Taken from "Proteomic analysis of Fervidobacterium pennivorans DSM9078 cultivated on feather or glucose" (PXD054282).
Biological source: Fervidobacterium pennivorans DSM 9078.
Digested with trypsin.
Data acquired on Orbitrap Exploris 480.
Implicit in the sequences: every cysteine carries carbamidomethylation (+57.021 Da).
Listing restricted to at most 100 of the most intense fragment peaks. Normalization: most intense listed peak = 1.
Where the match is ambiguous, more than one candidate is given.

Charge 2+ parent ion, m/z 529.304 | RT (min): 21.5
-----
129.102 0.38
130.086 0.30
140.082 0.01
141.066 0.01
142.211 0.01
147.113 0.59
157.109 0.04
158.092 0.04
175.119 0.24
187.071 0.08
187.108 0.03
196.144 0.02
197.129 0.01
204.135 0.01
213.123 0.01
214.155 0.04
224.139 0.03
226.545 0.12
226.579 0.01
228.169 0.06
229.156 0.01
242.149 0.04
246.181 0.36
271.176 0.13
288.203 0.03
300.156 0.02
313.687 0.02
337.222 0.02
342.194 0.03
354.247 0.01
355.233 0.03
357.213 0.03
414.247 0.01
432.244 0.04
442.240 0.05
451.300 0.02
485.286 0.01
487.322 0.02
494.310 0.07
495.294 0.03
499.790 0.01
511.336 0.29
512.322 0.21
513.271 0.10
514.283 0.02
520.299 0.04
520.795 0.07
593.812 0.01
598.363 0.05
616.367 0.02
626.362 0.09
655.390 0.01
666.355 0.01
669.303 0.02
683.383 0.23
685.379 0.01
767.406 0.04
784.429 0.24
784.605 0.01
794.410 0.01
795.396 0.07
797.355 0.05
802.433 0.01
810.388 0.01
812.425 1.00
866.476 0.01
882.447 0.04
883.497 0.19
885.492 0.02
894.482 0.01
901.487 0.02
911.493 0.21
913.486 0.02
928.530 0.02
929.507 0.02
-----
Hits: {"RVGEALGEVK": "99%"}
Mods: none
Chemical formula: C45H80N14O15
Calculated mass: 1056.5928 Da
Explained intensity: 69%
Protein match: Zn-dependent protease-like protein (Ferpe_1909, H9UEL5)
Species: Fervidobacterium pennivorans
Measured neutral mass: 1056.593 Da
Labelled peaks: {"129.10": "y1-H2O", "130.09": "y1-NH3", "147.11": "y1", "187.07": "internal-GE", "228.17": "y2-H2O", "229.16": "y2-NH3", "242.15": "internal-ALG", "246.18": "y2", "300.16": "internal-LGE", "313.69": "b6^2", "342.19": "b7^2", "357.21": "y3-H2O", "414.25": "a4", "432.24": "y4", "442.24": "b4", "520.30": "prec-H2O^2", "520.80": "prec-NH3^2", "598.36": "a6", "616.37": "y6", "626.36": "b6", "655.39": "a7", "666.36": "b7-NH3", "683.38": "b7", "784.43": "a8", "794.41": "b8-H2O", "795.40": "b8-NH3", "802.43": "y8", "812.43": "b8", "883.50": "a9", "911.49": "b9"}